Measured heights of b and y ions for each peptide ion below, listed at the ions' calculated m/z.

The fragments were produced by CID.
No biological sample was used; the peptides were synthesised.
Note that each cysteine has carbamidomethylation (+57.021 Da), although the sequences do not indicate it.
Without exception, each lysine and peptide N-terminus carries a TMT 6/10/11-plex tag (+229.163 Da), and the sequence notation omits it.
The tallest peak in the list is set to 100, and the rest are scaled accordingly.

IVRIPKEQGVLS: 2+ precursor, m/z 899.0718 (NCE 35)
343.254;5 b1+
442.323;3 b2+
543.821;2 y8++
583.413;7 b6++
598.424;8 b3+
647.934;24 b7++
678.414;1 y10++
711.508;20 b4+
727.948;4 y11++
740.474;65 b9++
790.008;100 b10++
846.550;66 b11++
1086.636;17 y8+
1165.818;2 b6+
1199.720;5 y9+
1294.861;3 b7+
1355.821;2 y10+
1454.889;2 y11+

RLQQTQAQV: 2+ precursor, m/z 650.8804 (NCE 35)
246.145;2 y2+
317.182;2 y3+
378.240;1 b4++
386.271;5 b1+
428.764;2 b5++
492.793;31 b6++
499.355;3 b2+
528.312;24 b7++
546.288;1 y5+
592.341;100 b8++
627.414;10 b3+
755.473;8 b4+
856.520;4 b5+
984.579;12 b6+
1055.616;15 b7+

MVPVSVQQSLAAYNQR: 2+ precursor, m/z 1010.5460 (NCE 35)
361.211;47 b1+
417.220;5 y3+
460.279;69 b2+
461.741;2 y8++
557.332;2 b3+
580.284;9 y4+
651.321;12 y5+
656.400;17 b4+
722.358;9 y6+
743.432;9 b5+
780.910;4 y14++
835.442;7 y7+
842.501;7 b6+
922.474;16 y8+
970.559;28 b7+
1050.533;9 y9+
1098.618;7 b8+
1178.591;19 y10+
1185.650;5 b9+
1277.660;7 y11+
1298.734;6 b10+
1364.692;21 y12+
1369.771;10 b11+
1440.808;5 b12+
1463.760;2 y13+
1560.813;100 y14+
1603.872;3 b13+
1659.881;9 y15+
1717.914;2 b14+
1845.973;2 b15+

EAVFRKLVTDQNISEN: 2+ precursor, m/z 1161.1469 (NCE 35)
430.250;1 b2+
529.318;2 b3+
676.387;1 b4+
701.453;9 b8++
704.321;1 y6+
751.977;3 b9++
809.490;100 b10++
819.348;2 y7+
832.488;2 b5+
873.519;7 b11++
930.541;35 b12++
982.044;5 y15++
987.083;22 b13++
1019.464;1 y9+
1030.599;12 b14++
1095.120;34 b15++
1189.746;2 b6+
1302.830;4 b7+
1401.898;8 b8+
1502.946;2 b9+
1617.973;16 b10+

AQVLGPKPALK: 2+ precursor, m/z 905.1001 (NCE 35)
301.207;9 b1+
376.276;19 y1+
429.266;46 b2+
489.360;11 y2+
528.334;53 b3+
556.384;16 y6++
560.397;2 y3+
576.879;9 b7++
584.895;32 y7++
625.405;4 b8++
641.418;75 b4+
657.450;71 y4+
660.924;9 b9++
690.971;8 y9++
698.440;30 b5+
717.466;17 b10++
755.000;22 y10++
795.493;2 b6+
1014.708;8 y5+
1111.760;40 y6+
1152.750;37 b7+
1168.782;100 y7+
1281.866;43 y8+
1320.840;8 b9+
1380.934;12 y9+
1433.924;17 b10+
1508.993;4 y10+

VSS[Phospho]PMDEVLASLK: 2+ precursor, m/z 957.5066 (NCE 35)
329.239;11 b1+
376.276;20 y1+
416.271;5 b2+
489.360;12 y2+
576.392;17 y3+
583.269;3 b3+
647.429;16 y4+
749.875;3 y11++
760.513;16 y5+
793.391;5 y12++
811.362;9 b5+
859.581;20 y6+
926.389;33 b6+
988.624;45 y7+
1055.432;6 b7+
1103.651;10 y8+
1154.500;8 b8+
1234.691;1 y9+
1267.584;6 b9+
1331.744;100 y10+
1338.621;8 b10+
1425.653;2 b11+
1498.743;1 y11+
1538.737;2 b12+
1585.775;4 y12+

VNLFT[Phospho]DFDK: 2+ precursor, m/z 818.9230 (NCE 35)
329.239;16 b1+
376.276;94 y1+
377.203;16 y4++
443.282;12 b2+
491.303;12 y2+
541.244;2 y6++
556.366;15 b3+
597.786;4 y7++
638.371;100 y3+
654.807;8 y8++
703.434;30 b4+
753.398;67 y4+
884.448;4 b5+
934.412;6 y5+
999.475;58 b6+
1081.480;5 y6+
1146.543;9 b7+
1194.565;7 y7+
1261.570;34 b8+
1308.607;11 y8+